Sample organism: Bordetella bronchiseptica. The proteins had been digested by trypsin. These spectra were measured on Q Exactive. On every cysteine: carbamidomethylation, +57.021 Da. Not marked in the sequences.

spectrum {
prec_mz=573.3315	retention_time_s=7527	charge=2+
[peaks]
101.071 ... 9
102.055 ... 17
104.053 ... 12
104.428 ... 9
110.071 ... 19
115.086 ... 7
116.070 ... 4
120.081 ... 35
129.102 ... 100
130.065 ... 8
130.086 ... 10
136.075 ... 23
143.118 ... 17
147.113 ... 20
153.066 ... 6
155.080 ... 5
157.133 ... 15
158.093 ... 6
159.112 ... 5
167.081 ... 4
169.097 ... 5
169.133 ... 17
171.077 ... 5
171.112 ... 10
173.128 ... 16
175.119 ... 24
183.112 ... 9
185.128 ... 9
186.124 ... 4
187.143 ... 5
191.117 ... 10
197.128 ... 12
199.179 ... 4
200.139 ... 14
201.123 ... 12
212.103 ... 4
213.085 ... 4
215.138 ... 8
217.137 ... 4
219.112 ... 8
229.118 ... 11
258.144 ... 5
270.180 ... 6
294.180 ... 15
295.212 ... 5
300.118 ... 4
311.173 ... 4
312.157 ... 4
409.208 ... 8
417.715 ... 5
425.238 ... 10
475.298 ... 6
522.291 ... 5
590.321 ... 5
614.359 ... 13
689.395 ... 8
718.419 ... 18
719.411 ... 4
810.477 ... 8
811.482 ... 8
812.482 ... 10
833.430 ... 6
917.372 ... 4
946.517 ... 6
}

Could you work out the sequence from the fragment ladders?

Neutral precursor mass: 1144.648 Da, from m/z 573.3315 at charge 2+.

y ladder as read from the C-terminus, with water plus a proton (19.018) as the base:
y1 147.113: +128.095 = K
y2 294.180: +147.067 = F
y3 409.208: +115.028 = D
y4 522.291: +113.083 = L/I
y6 718.419: +196.128 = a gap that could be P + V
y7 833.430: +115.011 = D
y8 946.517: +113.087 = L/I
MH+ exceeds the last y ion by 199.14, corresponding to a gap that could be A + K

Reading, N- to C-terminus: {199.14}LD{196.128}LDFK (unresolved stretches are given as masses). Read L as L or I.

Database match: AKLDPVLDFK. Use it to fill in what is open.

199.14 = AK (calculated 199.132)
196.128 = PV (calculated 196.121)
The whole peptide comes to 1144.649 Da, against 1144.648 measured.

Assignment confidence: confident, 99%
Interpreted peaks: 120.081 (immonium F); 129.102 (y1-H2O); 130.086 (y1-NH3); 147.113 (y1); 183.112 (b2-NH3); 200.139 (b2); 294.180 (y2); 295.212 (b3-H2O); 312.157 (internal-DPV); 409.208 (y3); 425.238 (internal-LDPV); 522.291 (y4); 718.419 (y6); 833.430 (y7); 946.517 (y8)